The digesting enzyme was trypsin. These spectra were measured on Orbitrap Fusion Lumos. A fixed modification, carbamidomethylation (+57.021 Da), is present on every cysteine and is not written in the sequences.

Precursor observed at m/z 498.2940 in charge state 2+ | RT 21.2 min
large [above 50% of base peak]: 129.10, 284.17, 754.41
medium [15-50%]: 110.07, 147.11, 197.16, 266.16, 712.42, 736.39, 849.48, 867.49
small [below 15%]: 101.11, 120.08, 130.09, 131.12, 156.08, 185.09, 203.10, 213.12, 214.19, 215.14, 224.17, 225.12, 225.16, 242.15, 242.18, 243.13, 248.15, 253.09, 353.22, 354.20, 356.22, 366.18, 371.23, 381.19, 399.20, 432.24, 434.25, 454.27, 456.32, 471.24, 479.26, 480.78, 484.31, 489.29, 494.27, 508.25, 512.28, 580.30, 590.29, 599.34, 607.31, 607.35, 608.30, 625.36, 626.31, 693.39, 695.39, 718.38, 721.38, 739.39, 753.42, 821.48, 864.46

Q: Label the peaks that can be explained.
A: a1 = 101.11 | immonium H = 110.07 | y1-H2O = 129.10 | y1-NH3 = 130.09 | y1 = 147.11 | a2 = 214.19 | internal IE-CO = 215.14 | b2-H2O = 224.17 | internal IE-H2O = 225.12 | b2-NH3 = 225.16 | b2 = 242.18 | internal IE = 243.13 | internal DH = 253.09 | y2-H2O = 266.16 | y2 = 284.17 | b3-H2O = 353.22 | b3-NH3 = 354.20 | internal IEI = 356.22 | internal IDH = 366.18 | b3 = 371.23 | y3-H2O = 381.19 | y3 = 399.20 | y7^2+ = 434.25 | a4 = 456.32 | internal EIID = 471.24 | internal IIDH = 479.26 | b4 = 484.31 | precursor-H2O^2+ = 489.29 | y4-H2O = 494.27 | y4 = 512.28 | y5-H2O = 607.35 | y5 = 625.36 | b6-NH3 = 695.39 | b6 = 712.42 | y6-H2O = 736.39 | y6 = 754.41 | a7 = 821.48 | b7 = 849.48 | y7 = 867.49

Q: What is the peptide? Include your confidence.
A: KIEIIDHK
Confidence: very strong